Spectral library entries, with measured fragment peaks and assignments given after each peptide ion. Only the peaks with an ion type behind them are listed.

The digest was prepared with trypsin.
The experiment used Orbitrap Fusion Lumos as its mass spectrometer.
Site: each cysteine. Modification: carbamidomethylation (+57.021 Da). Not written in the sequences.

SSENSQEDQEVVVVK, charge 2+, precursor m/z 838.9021
101.071 64 Q immonium
102.055 341 E immonium
129.102 240 y1-H2O
130.086 281 y1-NH3
147.076 248 a2
147.113 787 y1
157.061 354 b2-H2O
171.149 133 int(VV-CO)
175.071 297 b2
189.086 69 int(SE-CO)
198.087 76 int(SQ-H2O)
199.071 229 int(SE-H2O)
199.144 199 int(VV)
202.082 187 int(NS)
216.097 175 int(SQ)
217.082 117 int(SE)
226.082 261 int(EN-H2O)
228.171 90 y2-H2O
244.092 325 int(EN)
246.181 869 y2
258.109 170 int(QE)
286.103 566 b3-H2O
298.212 96 int(VVV)
304.114 162 b3
313.114 316 int(SEN-H2O)
328.186 80 int(EVV)
330.140 96 int(NSQ)
331.124 195 int(SEN)
345.249 999 y3
355.124 168 int(QED-H2O)
357.176 91 int(QEV)
373.135 406 int(QED)
400.146 122 b4-H2O
401.134 69 b4-NH3
418.157 215 b4
444.317 805 y4
460.170 104 int(SQED)
472.203 267 int(DQEV)
487.179 130 b5-H2O
502.178 155 int(EDQE)
505.187 292 b5
543.385 333 y5
616.223 67 b6-NH3
672.428 258 y6
745.268 72 b7-NH3
800.492 295 y7
877.322 74 b8
915.522 720 y8
1026.538 173 y9-H2O
1044.556 952 y9
1116.399 51 b10-H2O
1117.387 63 b10-NH3
1134.413 55 b10
1154.604 112 y10-H2O
1155.590 284 y10-NH3
1172.614 364 y10
1241.625 97 y11-H2O
1259.646 468 y11
1373.699 95 y12
Estimated confidence: confident, 99%

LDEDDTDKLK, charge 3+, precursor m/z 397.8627
102.055 225 E immonium
129.102 999 y1-H2O
130.086 332 y1-NH3
147.113 446 y1
186.133 29 y3-NH3(2+)
201.123 252 a2
229.117 167 b2
242.186 111 y2-H2O
260.197 331 y2
314.098 100 int(DDT-H2O)
327.166 96 int(TDK-H2O)
332.109 92 int(DDT)
342.093 105 int(DED-H2O)
345.177 99 int(TDK)
357.212 90 int(DKL)
360.104 136 int(DED)
360.201 69 y6(2+)
370.281 60 y3-H2O
388.291 345 y3
447.135 113 int(DDTD)
458.259 137 int(TDKL)
460.200 48 int(DTDK)
503.318 300 y4
604.368 562 y5
701.391 39 y6-H2O
719.390 471 y6
816.414 131 y7-H2O
817.401 72 y7-NH3
834.420 990 y7
945.451 366 y8-H2O
1078.491 124 y9
Estimated confidence: confident, 99%

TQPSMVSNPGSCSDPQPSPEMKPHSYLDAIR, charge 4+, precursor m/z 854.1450
101.070 25 Q immonium
133.042 22 C(cam) immonium
155.080 19 int(PG)
157.097 45 int(PS-CO)
167.081 48 int(PS-H2O)
175.118 53 y1
185.091 102 int(PS)
198.123 49 int(QP-CO)
199.107 20 int(PE-CO)
202.118 27 a2
212.102 49 b2-H2O
226.118 187 int(QP)
227.102 68 int(PE)
230.113 235 b2
235.118 29 int(PH)
242.113 26 int(PGS)
248.070 25 int(SC)
260.142 45 int(MK)
298.120 81 int(PSM-H2O)
316.131 110 int(PSM)
341.144 31 int(DPQ)
359.238 176 y3
363.096 46 int(CSD)
402.143 25 int(PGSC)
411.188 56 int(PSPE)
415.201 114 int(PSMV)
474.267 17 y4
486.239 77 int(PEMK)
502.235 24 int(PSMVS)
519.600 28 y13(3+)
542.228 29 int(PSPEM)
600.331 24 y10(2+)
604.201 391 int(PGSCSD)
616.274 116 int(PSMVSN)
644.312 30 b6
655.990 17 y17(3+)
665.847 33 y11(2+)
670.320 67 int(PSPEMK)
713.323 25 b7-H2O
750.419 27 y6
813.904 20 y14-NH3(2+)
828.370 20 b8-NH3
837.445 106 y7
845.368 21 b8
857.067 31 y23(3+)
925.962 18 y16-H2O(2+)
974.500 61 y8
1054.530 18 y9-NH3
1071.555 945 y9
1164.543 24 y20(2+)
1199.665 65 y10
1236.566 41 y22(2+)
1276.568 21 y23-NH3(2+)
1330.691 39 y11
1385.605 20 y25(2+)
1556.787 446 y13
1643.809 107 y14
1722.860 85 y15-H2O
1740.867 999 y15
1851.900 141 y16-NH3
1965.980 588 y17
2569.189 157 y23
Estimated confidence: confident, 99%

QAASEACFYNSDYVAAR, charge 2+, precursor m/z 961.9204
101.071 50 a1
102.054 35 E immonium
120.081 44 F immonium
131.081 91 int(AS-CO)
133.043 56 C(cam) immonium
136.075 80 Y immonium
141.065 92 int(AS-H2O)
158.092 54 y1-NH3
159.076 58 int(AS)
172.108 240 a2
175.119 381 y1
182.092 250 b2-H2O
183.075 136 b2-NH3
189.086 36 int(SE-CO)
199.071 283 int(SE-H2O)
200.103 373 b2
201.087 30 int(EA)
217.082 148 int(SE)
229.129 51 y2-NH3
232.075 69 int(AC)
246.156 122 y2
253.130 147 b3-H2O
254.112 271 b3-NH3
270.108 135 int(ASE-H2O)
271.139 295 b3
280.111 109 int(CF-CO)
288.118 188 int(ASE)
308.106 83 int(CF)
317.193 258 y3
340.162 93 b4-H2O
341.145 252 b4-NH3
358.174 48 b4
359.158 71 int(AASE)
366.126 31 int(SDY)
379.144 57 int(ACF)
416.260 94 y4
469.205 178 b5-H2O
470.187 193 b5-NH3
480.171 81 int(YNSD)
487.216 44 b5
540.242 68 b6-H2O
541.226 144 b6-NH3
558.255 33 b6
579.324 875 y5
694.352 145 y6
700.268 34 b7-H2O
781.382 388 y7
895.427 633 y8
1041.461 69 y9-NH3
1058.487 984 y9
1205.553 908 y10
1348.570 79 y11-NH3
1365.585 999 y11
1436.630 673 y12
1565.657 116 y13
1652.695 164 y14
1723.722 143 y15
Estimated confidence: confident, 99%

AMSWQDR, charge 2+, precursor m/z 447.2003
101.070 37 Q immonium
104.053 132 M immonium
112.086 47 R-NH3 immonium
157.108 18 y1-H2O
158.092 142 y1-NH3
159.092 73 W immonium
175.090 387 a2
175.118 614 y1
203.085 78 b2
272.135 111 y2-H2O
290.147 91 y2
401.173 91 y3-NH3
418.204 209 y3
604.284 197 y4
673.303 32 y5-H2O
674.284 32 y5-NH3
691.314 999 y5
822.352 57 y6
Estimated confidence: confident, 99%